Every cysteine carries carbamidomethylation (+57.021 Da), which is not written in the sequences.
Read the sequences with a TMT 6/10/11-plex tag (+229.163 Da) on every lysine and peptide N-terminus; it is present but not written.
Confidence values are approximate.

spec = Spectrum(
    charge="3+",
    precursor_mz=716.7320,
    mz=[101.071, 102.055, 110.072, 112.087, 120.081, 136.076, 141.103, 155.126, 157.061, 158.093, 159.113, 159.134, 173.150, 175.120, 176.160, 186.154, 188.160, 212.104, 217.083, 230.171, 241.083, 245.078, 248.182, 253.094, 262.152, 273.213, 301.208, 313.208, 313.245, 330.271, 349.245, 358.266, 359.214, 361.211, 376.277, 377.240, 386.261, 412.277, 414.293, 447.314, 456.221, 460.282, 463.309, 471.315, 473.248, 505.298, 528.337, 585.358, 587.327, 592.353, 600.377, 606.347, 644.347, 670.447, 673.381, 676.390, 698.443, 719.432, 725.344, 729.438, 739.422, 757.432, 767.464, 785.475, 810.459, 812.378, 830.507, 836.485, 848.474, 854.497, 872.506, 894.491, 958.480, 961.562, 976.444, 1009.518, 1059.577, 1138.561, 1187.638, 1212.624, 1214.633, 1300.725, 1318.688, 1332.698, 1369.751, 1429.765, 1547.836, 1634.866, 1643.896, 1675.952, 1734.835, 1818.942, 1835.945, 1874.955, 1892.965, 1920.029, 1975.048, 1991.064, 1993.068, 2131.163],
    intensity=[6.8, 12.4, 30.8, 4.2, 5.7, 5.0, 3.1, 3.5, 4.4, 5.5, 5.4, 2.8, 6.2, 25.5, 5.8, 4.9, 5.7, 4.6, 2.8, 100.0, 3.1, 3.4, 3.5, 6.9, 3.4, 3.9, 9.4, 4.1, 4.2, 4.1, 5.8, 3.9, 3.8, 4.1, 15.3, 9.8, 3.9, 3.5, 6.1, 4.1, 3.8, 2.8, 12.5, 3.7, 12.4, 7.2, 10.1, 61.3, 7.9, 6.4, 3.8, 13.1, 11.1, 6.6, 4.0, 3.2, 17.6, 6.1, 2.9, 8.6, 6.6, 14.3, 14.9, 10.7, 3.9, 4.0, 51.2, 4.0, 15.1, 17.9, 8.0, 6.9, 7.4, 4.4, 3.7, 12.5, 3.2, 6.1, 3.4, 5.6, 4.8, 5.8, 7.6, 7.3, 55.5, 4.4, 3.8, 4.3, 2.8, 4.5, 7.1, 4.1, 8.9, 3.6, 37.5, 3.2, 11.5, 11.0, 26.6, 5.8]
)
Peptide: FQTIELQNDKPNSR - near certain
Mods: only the fixed ones
Chemical formula: C88[13C]8H156N24[15N]2O29
Mass error: +0.1 ppm
Intensity explained: 33%
Cleavages seen: 11 of 13
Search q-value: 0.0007
Taxon: Homo sapiens
Measured neutral mass: 2147.174 Da
Labelled peaks: y_1 175.120 | y_2 262.152 | y_4 473.248 | y_5 830.507 | y_7 1059.577 | y_8 1187.638 | y_9 1300.725 | y_10 1429.765 | y_12 1643.896 | b_1 377.240 | b_2 505.298 | b_3 606.347 | b_4 719.432 | b_5 848.474 | b_6 961.562 | b_9 1318.688 | b_10 1675.952 | y_1-NH3 158.093 | y_4-NH3 456.221 | a_1 349.245 | immonium Q 101.071 | immonium E 102.055 | immonium R-NH3 112.087 | immonium F 120.081 | intact tag 230.171

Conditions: The sample originates from Homo sapiens. Experimental condition: strain: iPSC line with NKX2-1 GFP and SFTPC tdTomato reporters; material: iPSC-derived alveolar epithelial type 2 cells; genotype: doxycycline-inducible KRAS G12D in AAVS1; extract: whole proteome; tmt mix: doxycycline vs vehicle. The digesting enzyme was trypsin. The instrument was Q Exactive HF-X. Fragments with a clear isotope pattern were recalculated as singly charged ions.